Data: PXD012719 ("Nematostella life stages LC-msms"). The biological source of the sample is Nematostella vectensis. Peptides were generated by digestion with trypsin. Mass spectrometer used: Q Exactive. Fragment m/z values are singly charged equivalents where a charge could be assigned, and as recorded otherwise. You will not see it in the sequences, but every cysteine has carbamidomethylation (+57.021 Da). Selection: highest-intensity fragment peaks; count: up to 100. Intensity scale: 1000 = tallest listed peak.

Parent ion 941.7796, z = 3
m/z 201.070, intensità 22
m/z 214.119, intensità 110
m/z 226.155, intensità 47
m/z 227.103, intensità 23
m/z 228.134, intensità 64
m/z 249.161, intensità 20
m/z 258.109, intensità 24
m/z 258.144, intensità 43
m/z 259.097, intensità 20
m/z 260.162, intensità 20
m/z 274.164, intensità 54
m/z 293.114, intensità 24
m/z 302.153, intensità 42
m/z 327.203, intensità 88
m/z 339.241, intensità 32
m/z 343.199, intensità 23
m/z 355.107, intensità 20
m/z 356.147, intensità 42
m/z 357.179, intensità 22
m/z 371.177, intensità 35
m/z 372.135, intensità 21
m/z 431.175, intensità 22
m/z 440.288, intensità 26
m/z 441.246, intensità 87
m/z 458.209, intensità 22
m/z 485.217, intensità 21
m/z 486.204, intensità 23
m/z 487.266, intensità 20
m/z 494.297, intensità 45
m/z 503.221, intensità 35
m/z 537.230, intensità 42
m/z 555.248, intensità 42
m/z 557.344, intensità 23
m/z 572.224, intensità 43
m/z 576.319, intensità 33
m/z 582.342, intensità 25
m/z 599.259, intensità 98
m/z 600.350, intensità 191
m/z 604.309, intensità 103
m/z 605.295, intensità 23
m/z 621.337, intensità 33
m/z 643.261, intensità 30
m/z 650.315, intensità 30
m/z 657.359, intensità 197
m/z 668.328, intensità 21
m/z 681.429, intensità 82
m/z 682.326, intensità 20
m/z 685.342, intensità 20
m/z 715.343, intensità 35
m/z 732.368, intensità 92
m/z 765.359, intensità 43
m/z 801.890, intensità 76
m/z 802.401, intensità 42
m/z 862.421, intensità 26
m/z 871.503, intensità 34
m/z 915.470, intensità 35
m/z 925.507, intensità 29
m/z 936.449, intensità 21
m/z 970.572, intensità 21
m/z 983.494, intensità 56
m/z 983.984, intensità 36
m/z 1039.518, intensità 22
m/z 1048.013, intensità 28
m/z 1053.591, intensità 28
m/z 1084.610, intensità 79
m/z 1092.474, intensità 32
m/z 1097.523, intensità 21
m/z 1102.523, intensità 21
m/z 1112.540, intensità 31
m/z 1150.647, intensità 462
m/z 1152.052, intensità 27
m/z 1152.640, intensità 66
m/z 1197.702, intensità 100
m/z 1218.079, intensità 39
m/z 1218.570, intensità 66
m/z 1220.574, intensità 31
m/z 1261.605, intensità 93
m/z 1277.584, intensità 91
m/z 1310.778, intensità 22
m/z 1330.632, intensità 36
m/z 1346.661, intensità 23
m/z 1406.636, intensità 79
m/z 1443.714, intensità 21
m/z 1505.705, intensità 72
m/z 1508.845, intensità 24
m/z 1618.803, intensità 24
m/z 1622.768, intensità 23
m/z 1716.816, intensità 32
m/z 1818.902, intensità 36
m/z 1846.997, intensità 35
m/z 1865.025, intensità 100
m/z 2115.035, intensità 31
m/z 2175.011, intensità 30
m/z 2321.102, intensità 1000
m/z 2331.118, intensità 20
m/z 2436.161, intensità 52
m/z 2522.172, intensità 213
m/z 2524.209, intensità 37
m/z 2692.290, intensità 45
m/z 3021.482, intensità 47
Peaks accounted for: {"2321.102": "y20", "2522.172": "y22", "1261.605": "y22^2", "1277.584": "y11", "1406.636": "y12", "1505.705": "y13", "1218.570": "y21^2 M+1", "983.494": "y17^2", "274.164": "a3", "2692.290": "y24", "258.144": "y2-18", "302.153": "b3", "356.147": "int(PEE)", "1218.079": "y21^2", "1818.902": "y16", "1330.632": "b24-17^2", "503.221": "b5", "371.177": "b4-18", "1092.474": "b10", "1220.574": "y10", "1112.540": "y19^2", "1048.013": "y18^2", "1152.052": "y20-18^2", "862.421": "y7", "1618.803": "y14", "486.204": "b5-17", "1346.661": "y24^2", "1039.518": "y18-17^2", "485.217": "b5-18", "2331.118": "b21-17"}
Hits:
1. MGISNPEEFSLLVEGKDDEKEEAEK, near certain, 99%
Elemental formula: C120H191N29O47S
Calculated mass: 2822.3168 Da
Error: +0.1 ppm
Share of listed intensity explained: 40%
Bond coverage: 15 of 24
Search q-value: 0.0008
From protein: Talin (NEMVEDRAFT_v1g159935, A7RL15)
Taxon: Nematostella vectensis
Order taken from the database: G2-I3, K16-D18, E19-K25